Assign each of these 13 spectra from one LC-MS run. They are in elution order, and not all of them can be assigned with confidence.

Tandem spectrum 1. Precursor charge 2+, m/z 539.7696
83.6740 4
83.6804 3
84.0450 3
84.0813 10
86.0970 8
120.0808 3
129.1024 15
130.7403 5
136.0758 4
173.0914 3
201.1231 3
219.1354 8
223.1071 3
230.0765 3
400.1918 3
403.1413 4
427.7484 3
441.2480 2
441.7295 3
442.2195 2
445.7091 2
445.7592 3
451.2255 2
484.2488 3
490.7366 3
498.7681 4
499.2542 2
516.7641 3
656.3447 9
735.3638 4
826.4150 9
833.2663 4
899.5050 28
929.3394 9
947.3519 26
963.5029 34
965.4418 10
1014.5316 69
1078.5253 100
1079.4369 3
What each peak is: 963.5029 = y8, 400.1918 = b3, 656.3447 = b5, 445.7091 = b7^2, 899.5050 = y8-CH4SO, 826.4150 = b7-CH4SO, 1078.5253 = p, 84.0450 = Q-NH3 immonium, 84.0813 = K-NH3 immonium, 86.0970 = L/I immonium
Call: DQRQKSM(ox)GL, 90%
Precursor error: +0.9 ppm; Bonds covered: 4 of 8; From protein: Nuclear migration protein nudC (NUDC, Q9Y266)

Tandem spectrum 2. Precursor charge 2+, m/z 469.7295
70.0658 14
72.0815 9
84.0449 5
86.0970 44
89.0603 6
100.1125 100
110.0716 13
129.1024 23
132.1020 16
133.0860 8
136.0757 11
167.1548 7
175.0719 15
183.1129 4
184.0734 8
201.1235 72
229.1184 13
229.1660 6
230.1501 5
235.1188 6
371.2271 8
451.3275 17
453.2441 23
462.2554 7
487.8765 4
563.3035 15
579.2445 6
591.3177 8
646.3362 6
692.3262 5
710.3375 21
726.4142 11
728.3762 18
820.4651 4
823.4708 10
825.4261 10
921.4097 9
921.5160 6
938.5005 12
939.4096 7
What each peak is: 132.1020 = y1, 462.2554 = y4, 563.3035 = y5, 710.3375 = y6, 229.1184 = b2, 692.3262 = b6, 646.3362 = y6-CH4SO, 201.1235 = a2, 86.0970 = L/I immonium
Call: DLM(ox)TKSDI, 95%
Precursor error: +1.9 ppm; Bonds covered: 5 of 7; From protein: General transcription factor IIH subunit 3 (GTF2H3, Q13889)

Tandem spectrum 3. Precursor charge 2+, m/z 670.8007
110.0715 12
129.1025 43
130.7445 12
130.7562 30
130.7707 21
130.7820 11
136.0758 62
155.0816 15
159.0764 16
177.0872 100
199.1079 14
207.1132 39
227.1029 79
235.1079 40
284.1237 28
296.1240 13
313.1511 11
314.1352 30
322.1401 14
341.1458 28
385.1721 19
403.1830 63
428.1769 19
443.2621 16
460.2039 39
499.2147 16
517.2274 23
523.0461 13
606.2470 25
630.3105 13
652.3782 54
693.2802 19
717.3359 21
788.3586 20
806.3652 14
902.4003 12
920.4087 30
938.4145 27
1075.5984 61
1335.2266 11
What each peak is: 177.0872 = y2, 403.1830 = y4, 460.2039 = y5, 517.2274 = y6, 630.3105 = y7, 717.3359 = y8, 235.1079 = b2, 322.1401 = b3, 938.4145 = b11, 159.0764 = y2-H2O, 385.1721 = y4-H2O, 499.2147 = y6-H2O, 606.2470 = b7-H2O, 693.2802 = b8-H2O, 806.3652 = b9-H2O, 920.4087 = b11-H2O, 207.1132 = a2, 155.0816 = int(GP), 199.1079 = int(PE-CO), 227.1029 = int(PE), 284.1237 = int(GPE), 296.1240 = int(PES-H2O), 314.1352 = int(PES), 341.1458 = int(GGPE), 136.0758 = Y immonium
Call: YASGSSASLGGPESA, 99%
Precursor error: -1.7 ppm; Bonds covered: 8 of 14; From protein: Plectin (PLEC, Q15149)

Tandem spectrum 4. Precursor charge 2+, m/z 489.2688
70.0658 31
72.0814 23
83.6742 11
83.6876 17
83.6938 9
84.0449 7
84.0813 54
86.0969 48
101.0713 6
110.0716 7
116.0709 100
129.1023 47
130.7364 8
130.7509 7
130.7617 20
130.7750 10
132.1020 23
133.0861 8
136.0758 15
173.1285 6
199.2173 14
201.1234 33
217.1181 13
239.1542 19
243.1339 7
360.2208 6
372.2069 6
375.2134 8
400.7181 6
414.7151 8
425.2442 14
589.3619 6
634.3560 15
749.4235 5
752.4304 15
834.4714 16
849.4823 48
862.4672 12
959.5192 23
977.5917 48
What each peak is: 116.0709 = y1, 217.1181 = y2, 749.4235 = y6, 375.2134 = y6^2, 862.4672 = b7, 372.2069 = b6-H2O^2, 201.1234 = a2, 834.4714 = a7, 70.0658 = P immonium, 84.0449 = E-H2O immonium, 84.0813 = K-NH3 immonium, 86.0969 = L/I immonium
Call: DLKEKFTP, 30%

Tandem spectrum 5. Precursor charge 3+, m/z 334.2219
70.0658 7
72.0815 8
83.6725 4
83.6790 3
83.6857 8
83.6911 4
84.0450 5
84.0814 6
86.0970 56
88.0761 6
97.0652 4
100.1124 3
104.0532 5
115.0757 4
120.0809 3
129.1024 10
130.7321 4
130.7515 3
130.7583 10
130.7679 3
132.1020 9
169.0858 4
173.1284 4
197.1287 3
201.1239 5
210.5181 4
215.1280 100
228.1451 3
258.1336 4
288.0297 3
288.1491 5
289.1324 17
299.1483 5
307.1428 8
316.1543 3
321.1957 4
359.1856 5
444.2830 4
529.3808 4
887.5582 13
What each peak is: nothing assigned
Call: no reliable match

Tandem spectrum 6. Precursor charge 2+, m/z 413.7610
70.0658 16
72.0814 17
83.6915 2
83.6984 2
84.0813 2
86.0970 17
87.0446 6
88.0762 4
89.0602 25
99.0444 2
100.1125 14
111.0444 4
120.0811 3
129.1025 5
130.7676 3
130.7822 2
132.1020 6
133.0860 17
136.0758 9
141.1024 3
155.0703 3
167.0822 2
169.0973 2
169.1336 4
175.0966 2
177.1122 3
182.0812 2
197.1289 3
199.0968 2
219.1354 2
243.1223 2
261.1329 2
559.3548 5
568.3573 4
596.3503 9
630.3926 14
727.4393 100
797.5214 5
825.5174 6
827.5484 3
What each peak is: 132.1020 = y1, 559.3548 = y5, 630.3926 = y6, 727.4393 = y7, 197.1289 = b2, 169.1336 = a2, 141.1024 = int(PA-CO), 169.0973 = int(PA), 596.3503 = int(PAARSI), 70.0658 = P immonium, 72.0814 = V immonium, 86.0970 = L/I immonium
Call: VPAARSIL, 40%; alternatively VPAGTRLL, 25%; alternatively VPASIRAI, 15%

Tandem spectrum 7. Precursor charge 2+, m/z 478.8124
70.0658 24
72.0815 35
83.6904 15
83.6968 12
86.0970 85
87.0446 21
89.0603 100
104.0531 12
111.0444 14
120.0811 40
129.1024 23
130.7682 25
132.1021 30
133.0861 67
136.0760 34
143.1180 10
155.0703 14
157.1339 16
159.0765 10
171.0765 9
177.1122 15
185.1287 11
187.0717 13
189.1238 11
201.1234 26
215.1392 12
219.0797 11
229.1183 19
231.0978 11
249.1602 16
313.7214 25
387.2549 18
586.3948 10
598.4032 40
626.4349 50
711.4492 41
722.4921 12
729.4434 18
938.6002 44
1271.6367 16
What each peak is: nothing assigned
Call: unassigned

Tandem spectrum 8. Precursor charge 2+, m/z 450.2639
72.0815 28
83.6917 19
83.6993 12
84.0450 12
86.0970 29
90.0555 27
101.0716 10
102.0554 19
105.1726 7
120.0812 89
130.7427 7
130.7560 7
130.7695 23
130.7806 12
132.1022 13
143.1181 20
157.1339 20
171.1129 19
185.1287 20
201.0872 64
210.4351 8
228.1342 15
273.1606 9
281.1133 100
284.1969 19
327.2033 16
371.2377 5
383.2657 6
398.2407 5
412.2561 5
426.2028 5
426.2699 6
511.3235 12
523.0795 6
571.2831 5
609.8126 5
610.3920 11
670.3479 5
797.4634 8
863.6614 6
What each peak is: 90.0555 = y1, 185.1287 = b2, 284.1969 = b3, 383.2657 = b4, 511.3235 = b5, 610.3920 = b6, 201.0872 = y2-H2O, 157.1339 = a2, 327.2033 = int(VVQ), 398.2407 = int(VQVA), 426.2699 = int(VVQV), 72.0815 = V immonium, 84.0450 = E-H2O immonium, 86.0970 = L/I immonium, 101.0716 = Q immonium, 102.0554 = E immonium
Call: ALVVQVAEA, 95%
Precursor error: +1.0 ppm; Bonds covered: 6 of 8; From protein: Beta-hexosaminidase subunit beta (HEXB, P07686)

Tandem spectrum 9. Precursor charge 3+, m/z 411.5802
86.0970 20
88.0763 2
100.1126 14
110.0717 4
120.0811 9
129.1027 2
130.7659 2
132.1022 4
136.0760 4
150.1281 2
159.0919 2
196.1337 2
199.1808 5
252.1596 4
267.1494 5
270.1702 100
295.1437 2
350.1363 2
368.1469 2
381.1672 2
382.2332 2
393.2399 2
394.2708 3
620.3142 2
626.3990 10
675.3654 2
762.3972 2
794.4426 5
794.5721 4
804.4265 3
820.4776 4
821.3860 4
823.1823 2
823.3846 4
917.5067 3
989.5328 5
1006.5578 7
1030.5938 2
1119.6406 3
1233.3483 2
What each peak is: 626.3990 = y6, 382.2332 = y7^2, 820.4776 = y8, 1006.5578 = y9, 1119.6406 = y10, 1030.5938 = b9, 989.5328 = y9-NH3, 199.1808 = a2, 381.1672 = int(WGH), 86.0970 = L/I immonium, 110.0717 = H immonium, 159.0919 = W immonium
Call: LLWGHPRVALA, 99%
Precursor error: -0.2 ppm; Bonds covered: 6 of 10; From protein: Matrix-remodeling-associated protein 5 (MXRA5, Q9NR99)

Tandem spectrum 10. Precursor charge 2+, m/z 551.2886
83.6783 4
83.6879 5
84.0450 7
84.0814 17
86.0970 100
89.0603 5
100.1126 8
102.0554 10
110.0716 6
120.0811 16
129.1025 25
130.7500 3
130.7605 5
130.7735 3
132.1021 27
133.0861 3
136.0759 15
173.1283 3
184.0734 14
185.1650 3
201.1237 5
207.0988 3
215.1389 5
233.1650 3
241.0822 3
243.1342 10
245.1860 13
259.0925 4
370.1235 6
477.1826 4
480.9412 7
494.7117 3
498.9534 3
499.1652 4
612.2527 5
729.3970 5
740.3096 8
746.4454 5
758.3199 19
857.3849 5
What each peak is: 132.1021 = y1, 245.1860 = y2, 758.3199 = b6, 857.3849 = b7, 241.0822 = b2-NH3, 370.1235 = b3-NH3, 499.1652 = b4-NH3, 612.2527 = b5-NH3, 740.3096 = b6-H2O, 215.1389 = int(EL-CO), 243.1342 = int(EL), 259.0925 = int(EE), 84.0450 = E-H2O immonium, 86.0970 = L/I immonium, 102.0554 = E immonium
Call: QEEELEVLL, 80%

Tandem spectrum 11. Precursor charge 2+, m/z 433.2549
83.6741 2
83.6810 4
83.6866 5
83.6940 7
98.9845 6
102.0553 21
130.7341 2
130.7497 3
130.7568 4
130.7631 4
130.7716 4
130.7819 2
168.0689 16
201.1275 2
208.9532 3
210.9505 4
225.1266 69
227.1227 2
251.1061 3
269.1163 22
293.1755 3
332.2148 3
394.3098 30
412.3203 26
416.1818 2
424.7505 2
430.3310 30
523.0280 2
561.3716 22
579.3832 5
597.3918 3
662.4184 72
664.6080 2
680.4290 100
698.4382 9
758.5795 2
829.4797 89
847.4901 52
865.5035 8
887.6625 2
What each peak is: nothing assigned
Call: no confident match

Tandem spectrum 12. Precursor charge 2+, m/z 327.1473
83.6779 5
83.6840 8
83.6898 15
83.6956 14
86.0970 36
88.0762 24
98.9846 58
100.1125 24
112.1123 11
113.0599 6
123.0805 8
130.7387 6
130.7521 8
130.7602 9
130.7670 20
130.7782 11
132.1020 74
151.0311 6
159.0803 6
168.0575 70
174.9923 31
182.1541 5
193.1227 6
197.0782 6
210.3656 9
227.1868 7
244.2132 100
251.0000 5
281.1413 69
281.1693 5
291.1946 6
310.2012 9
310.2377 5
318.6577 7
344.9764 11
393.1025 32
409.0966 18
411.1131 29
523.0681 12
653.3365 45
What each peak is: nothing assigned
Call: unknown

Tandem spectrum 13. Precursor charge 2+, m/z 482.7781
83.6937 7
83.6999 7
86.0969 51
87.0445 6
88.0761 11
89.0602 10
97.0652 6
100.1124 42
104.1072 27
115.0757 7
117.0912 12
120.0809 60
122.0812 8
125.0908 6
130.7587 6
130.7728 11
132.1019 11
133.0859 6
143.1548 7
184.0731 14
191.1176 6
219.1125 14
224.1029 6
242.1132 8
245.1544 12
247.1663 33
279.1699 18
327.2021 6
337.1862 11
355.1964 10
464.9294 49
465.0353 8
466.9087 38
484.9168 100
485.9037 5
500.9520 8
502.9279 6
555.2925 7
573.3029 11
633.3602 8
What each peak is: nothing assigned
Call: unassigned

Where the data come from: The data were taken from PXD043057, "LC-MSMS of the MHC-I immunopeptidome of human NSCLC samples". The biological material was derived from Homo sapiens. Conditions of this sample: material: lung tumor tissue; clinical group: non-small cell lung carcinoma; extract: MHC class I immunoprecipitation (W6/32), eluted peptides. Enzyme field: none; sample not digested. Tandem mass spectra were obtained on orbitrap.